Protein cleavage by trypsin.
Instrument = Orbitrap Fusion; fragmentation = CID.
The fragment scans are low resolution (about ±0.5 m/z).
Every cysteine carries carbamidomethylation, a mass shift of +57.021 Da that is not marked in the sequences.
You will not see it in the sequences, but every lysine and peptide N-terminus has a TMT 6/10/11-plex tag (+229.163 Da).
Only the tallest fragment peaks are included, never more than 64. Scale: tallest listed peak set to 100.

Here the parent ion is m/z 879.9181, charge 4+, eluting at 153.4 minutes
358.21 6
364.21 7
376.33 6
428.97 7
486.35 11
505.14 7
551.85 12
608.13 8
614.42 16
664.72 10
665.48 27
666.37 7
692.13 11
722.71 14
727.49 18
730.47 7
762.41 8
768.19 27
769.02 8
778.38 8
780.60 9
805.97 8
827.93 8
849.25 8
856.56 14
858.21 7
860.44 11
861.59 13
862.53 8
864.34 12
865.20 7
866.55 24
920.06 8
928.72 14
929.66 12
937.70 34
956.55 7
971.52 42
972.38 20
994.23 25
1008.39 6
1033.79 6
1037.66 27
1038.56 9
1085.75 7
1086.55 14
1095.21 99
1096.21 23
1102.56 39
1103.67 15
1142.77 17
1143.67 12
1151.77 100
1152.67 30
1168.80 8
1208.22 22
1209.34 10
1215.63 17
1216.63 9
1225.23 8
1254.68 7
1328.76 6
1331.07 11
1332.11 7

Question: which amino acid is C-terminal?
Arginine (R).

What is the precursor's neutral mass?
Multiplying (m/z − 1.00728) by 4 gives a neutral mass of 3515.643 Da.

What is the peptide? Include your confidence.
1. QQQLEDMIIDSLQWDDHREETEELMR - confident, 99%

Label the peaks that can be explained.
358.21 (b1) | 486.35 (b2) | 551.85 (b7^2) | 614.42 (b3) | 665.48 (y10^2) | 692.13 (y16^3) | 727.49 (b4) | 768.19 (y18^3) | 778.38 (y6) | 780.60 (y12^2) | 827.93 (b18^3) | 856.56 (b5) | 937.70 (y14^2) | 971.52 (b6) | 972.38 (b6 13C) | 994.23 (y15^2) | 1037.66 (y16^2) | 1095.21 (y17^2) | 1102.56 (b7) | 1103.67 (b7 13C) | 1142.77 (y18-H2O^2) | 1151.77 (y18^2) | 1208.22 (y19^2) | 1215.63 (b8) | 1216.63 (b8 13C) | 1328.76 (b9) | 1331.07 (y21^2)

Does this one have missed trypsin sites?
1 missed, following R18.

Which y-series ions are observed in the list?
y6, y10, y12, y14, y15, y16, y17, y18, y19 and y21.